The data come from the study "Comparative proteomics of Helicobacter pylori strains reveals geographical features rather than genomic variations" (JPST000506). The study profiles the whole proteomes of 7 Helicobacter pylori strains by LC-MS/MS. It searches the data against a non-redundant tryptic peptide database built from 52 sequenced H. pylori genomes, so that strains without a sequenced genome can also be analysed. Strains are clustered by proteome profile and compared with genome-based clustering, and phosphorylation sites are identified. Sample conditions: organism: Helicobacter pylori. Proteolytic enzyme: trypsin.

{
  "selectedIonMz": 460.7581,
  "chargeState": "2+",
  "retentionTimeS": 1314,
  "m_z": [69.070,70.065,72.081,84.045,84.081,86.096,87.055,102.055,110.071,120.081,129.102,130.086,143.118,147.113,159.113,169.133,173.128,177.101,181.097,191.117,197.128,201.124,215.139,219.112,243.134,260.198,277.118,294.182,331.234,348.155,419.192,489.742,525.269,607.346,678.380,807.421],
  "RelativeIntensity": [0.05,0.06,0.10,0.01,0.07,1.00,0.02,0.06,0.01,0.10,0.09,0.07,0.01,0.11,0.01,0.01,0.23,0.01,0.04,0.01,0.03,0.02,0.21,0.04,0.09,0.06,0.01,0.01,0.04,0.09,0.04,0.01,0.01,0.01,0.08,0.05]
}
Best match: IEAFEALK
Estimated probability: 99%
Mods: none | Theoretical neutral mass: 919.5015 Da | Precursor mass error: +0.2 ppm | Intensity explained: 78% | Bond coverage: 6 of 7 | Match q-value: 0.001 | Protein match: 3-phosphoshikimate 1-carboxyvinyltransferase (aroA, A0AB36S366) | Observed mass: 919.502 Da | Order taken from the database: F4-E5
Assignments: 86.096 [Imm-L/I], 215.139 [a2], 147.113 [y1], 120.081 [Imm-F], 243.134 [b2], 129.102 [y1-H2O], 348.155 [internal-EAF], 678.380 [y6], 84.081 [Imm-K-NH3], 130.086 [y1-NH3], 102.055 [Imm-E], 260.198 [y2], 807.421 [y7], 419.192 [internal-AFEA], 331.234 [y3], 219.112 [internal-AF], 277.118 [internal-FE], 607.346 [y5], 191.117 [internal-AF-CO], 84.045 [Imm-E-H2O]